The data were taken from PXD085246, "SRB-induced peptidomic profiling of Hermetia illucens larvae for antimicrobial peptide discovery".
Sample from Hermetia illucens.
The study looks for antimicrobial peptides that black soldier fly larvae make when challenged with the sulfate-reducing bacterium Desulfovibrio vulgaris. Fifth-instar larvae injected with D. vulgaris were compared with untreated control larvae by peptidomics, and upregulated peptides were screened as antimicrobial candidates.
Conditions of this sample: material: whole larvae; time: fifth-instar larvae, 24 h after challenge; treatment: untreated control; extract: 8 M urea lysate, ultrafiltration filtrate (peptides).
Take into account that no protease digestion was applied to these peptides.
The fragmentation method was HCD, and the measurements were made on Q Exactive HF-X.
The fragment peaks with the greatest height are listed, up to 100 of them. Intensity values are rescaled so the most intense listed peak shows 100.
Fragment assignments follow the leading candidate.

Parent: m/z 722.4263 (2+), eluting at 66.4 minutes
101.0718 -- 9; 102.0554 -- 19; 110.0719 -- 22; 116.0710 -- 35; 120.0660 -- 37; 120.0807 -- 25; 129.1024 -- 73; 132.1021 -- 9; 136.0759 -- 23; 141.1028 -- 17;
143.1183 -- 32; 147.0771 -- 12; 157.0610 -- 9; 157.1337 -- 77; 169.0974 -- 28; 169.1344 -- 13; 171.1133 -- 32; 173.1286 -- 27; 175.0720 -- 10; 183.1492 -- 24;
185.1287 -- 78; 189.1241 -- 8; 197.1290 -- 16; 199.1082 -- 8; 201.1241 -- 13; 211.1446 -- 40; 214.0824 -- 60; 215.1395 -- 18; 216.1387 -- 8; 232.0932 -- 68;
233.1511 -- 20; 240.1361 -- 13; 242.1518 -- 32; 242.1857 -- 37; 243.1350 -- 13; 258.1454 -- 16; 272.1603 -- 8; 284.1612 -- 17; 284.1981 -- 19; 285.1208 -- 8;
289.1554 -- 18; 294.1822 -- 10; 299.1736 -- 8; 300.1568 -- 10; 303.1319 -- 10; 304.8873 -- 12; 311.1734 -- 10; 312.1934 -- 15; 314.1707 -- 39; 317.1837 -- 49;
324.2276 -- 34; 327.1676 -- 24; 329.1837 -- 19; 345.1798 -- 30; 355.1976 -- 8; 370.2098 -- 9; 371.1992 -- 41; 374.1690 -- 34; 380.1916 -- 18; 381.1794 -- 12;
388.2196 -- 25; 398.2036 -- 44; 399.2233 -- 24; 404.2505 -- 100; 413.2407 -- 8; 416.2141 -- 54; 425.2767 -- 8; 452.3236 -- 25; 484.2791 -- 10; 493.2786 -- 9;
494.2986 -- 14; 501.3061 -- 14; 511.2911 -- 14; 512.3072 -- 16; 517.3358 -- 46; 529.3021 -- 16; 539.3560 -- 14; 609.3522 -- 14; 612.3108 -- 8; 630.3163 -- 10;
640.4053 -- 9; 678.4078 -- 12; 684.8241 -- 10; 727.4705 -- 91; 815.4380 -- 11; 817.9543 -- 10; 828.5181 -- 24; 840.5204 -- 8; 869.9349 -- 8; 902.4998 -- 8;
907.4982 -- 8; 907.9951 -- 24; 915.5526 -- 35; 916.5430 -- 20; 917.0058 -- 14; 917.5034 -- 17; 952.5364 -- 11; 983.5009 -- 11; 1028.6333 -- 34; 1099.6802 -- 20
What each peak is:
| m/z | ion |
|---|---|
| 132.10 | y1 |
| 189.12 | y2 |
| 404.25 | y4 |
| 517.34 | y5 |
| 727.47 | y7 |
| 828.52 | y8 |
| 915.55 | y9 |
| 1028.63 | y10 |
| 1099.68 | y11 |
| 175.07 | b2 |
| 232.09 | b3 |
| 345.18 | b4 |
| 416.21 | b5 |
| 529.30 | b6 |
| 171.11 | y2-H2O |
| 258.15 | y3-H2O |
| 157.06 | b2-H2O |
| 214.08 | b3-H2O |
| 327.17 | b4-H2O |
| 398.20 | b5-H2O |
| 511.29 | b6-H2O |
| 147.08 | a2 |
| 317.18 | a4 |
| 388.22 | a5 |
| 501.31 | a6 |
| 242.15 | int GLA |
| 272.16 | int ALS |
| 294.18 | int TPI-H2O |
| 312.19 | int TPI |
| 324.23 | int PII |
| 329.18 | int SGLA |
| 399.22 | int LSTP |
| 425.28 | int TPII |
| 452.32 | int PIIK |
| 539.36 | int PIIKS |
Putative IDs:
* SSGLALSTPIIKSGL	0.99
Modified residues: none
Formula: C64H114N16O21
Calculated monoisotopic mass: 1442.8344 Da
Precursor error: +2.5 ppm
Backbone bonds with an ion: 11 of 14
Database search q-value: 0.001
Source protein: Uncharacterized protein (HERILL_LOCUS3990, A0A7R8UHR6)
Residues: 59-73
Organism: Hermetia illucens